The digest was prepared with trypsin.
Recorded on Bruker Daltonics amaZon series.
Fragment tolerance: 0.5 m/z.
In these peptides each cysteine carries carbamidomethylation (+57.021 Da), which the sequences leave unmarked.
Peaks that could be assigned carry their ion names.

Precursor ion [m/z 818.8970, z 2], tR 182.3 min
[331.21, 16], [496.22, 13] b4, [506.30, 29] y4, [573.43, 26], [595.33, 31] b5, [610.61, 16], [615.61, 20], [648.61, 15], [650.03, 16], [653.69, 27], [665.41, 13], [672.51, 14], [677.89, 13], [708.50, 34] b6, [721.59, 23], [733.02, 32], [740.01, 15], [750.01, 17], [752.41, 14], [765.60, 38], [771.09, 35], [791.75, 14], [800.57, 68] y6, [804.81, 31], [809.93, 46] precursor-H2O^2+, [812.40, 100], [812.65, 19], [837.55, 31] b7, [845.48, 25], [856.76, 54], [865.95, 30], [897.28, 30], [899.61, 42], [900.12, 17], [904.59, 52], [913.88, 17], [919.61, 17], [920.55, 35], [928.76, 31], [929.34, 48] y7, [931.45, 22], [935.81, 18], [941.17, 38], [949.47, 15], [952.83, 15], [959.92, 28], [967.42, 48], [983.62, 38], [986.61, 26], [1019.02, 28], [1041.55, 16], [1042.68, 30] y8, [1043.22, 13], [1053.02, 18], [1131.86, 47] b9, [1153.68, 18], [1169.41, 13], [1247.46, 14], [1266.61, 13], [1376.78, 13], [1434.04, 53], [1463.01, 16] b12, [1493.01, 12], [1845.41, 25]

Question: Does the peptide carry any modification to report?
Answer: Modifications to report: none.

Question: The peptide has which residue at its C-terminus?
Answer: The residue is arginine (R).

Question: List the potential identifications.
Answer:
1. GFYQVLEFFDESR | high

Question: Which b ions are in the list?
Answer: b4, b5, b6, b7, b9 and b12.

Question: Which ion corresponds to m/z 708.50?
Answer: At m/z 708.50: b6, corresponding to the first 6 residues (GFYQVL), charge 1+.

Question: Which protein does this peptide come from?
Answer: Acyl-CoA dehydrogenase (acdA1, A0A975B665), residues 234 to 246.